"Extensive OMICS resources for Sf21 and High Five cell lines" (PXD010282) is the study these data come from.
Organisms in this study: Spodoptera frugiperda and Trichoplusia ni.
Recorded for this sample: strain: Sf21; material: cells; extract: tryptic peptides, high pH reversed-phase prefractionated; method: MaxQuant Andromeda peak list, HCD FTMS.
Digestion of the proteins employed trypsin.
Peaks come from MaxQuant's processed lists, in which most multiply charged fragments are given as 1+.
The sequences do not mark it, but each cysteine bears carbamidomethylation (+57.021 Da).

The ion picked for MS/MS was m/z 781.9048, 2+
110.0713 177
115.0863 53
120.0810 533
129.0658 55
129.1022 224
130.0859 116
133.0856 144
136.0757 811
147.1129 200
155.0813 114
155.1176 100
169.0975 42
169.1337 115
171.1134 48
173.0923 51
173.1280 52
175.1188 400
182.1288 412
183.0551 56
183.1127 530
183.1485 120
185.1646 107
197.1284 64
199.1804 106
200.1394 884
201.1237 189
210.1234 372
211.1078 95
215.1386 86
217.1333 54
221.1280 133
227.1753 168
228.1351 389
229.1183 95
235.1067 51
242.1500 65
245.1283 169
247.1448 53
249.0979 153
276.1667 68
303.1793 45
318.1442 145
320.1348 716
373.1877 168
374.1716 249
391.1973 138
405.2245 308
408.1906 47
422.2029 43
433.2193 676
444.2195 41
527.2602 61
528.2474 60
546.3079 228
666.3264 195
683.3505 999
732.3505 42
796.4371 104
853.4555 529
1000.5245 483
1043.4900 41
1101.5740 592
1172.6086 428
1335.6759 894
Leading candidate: QVYATFGIPFYTR
P(correct): 99%
Mods: none | Elemental formula: C76H107N17O19 | Theoretical neutral mass: 1561.7929 Da | Bond coverage: 9 of 12 | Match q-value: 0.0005 | Neutral mass: 1561.795 Da | Stretches of unproven order: Q1-V2, P9-Y11
Peak annotations:
mz,ion
120.0810,imm(F)
136.0757,imm(Y)
155.0813,internal AT-H2O
171.1134,internal GI
173.0923,internal AT
175.1188,y1
200.1394,a2
210.1234,b2-H2O
211.1078,b2-NH3
217.1333,internal PF-CO
228.1351,b2
235.1067,internal YA
245.1283,internal PF
276.1667,y2
373.1877,b3-H2O
374.1716,b3-NH3
391.1973,b3
408.1906,internal PFY
422.2029,y3-NH3
444.2195,b4-H2O
666.3264,y5-NH3
683.3505,y5
796.4371,y6
853.4555,y7
1000.5245,y8
1101.5740,y9
1172.6086,y10
1335.6759,y11